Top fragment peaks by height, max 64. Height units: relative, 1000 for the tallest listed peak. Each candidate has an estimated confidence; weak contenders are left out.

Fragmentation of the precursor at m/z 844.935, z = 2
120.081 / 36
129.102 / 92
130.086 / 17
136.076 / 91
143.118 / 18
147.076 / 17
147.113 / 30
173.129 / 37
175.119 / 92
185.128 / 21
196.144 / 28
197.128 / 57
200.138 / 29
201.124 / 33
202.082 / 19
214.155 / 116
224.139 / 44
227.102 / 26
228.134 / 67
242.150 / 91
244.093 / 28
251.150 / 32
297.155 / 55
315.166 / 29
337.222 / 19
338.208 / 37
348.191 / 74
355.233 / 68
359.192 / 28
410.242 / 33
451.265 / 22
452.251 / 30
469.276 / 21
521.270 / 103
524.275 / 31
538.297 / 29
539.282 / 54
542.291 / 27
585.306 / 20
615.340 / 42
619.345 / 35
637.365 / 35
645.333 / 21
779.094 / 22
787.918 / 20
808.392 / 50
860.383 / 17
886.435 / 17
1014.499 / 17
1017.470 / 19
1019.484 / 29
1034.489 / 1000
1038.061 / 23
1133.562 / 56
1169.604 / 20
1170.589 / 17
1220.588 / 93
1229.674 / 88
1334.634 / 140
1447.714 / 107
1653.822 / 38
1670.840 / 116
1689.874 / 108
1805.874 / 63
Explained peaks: 175.12 y1 +R, 645.33 y5, 808.39 y6 +Y, 1034.49 y8 +PE, 1133.56 y9 +V, 1220.59 y10 +S, 1334.63 y11 +N, 1447.71 y12 +L, 242.15 b2 +QL, 355.23 b3 +L, 469.28 b4 +N, 1017.47 y8-NH3, 224.14 b2-H2O, 337.22 b3-H2O, 338.21 b3-NH3, 451.27 b4-H2O, 452.25 b4-NH3, 538.30 b5-H2O, 539.28 b5-NH3, 637.37 b6-H2O, 214.16 a2, 197.13 int(VP), 200.14 int(LN-CO), 202.08 int(NS), 227.10 int(PE), 228.13 int(LN), 244.09 int(QD), 297.16 int(LNS-H2O), 315.17 int(LNS), 136.08 imm. Y
Best candidate: QLLNSVPEYNIQDR - secure, 99%
PTMs: none; Matched intensity: 65%; Bond coverage: 8 of 13; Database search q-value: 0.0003; Species: Nematostella vectensis; Precursor neutral mass: 1687.855 Da; Order not shown by the fragments: Q1-L2, P7-E8, N10-D13

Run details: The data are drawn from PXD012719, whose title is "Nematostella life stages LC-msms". organism=Nematostella vectensis. The digestion used trypsin. The spectra were recorded on Q Exactive. Peaks come from MaxQuant's processed lists, in which most multiply charged fragments are given as 1+.